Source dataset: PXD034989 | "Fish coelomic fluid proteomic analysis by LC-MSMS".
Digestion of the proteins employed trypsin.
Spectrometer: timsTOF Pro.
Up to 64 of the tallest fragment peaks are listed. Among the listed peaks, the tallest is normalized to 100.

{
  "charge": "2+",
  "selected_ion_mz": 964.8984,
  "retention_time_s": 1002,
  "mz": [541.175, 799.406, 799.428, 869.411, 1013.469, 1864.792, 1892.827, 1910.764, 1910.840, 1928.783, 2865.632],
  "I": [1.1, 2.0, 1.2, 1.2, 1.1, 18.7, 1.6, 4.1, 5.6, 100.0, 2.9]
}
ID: HGC[+57.0215]EGEM[+15.9949]KDGEM[+15.9949]TFLR
Probability: 60%
Measured neutral mass: 1927.782 Da
Peak assignments: 869.411: y7+, 541.175: b5+, 1928.783: precursor+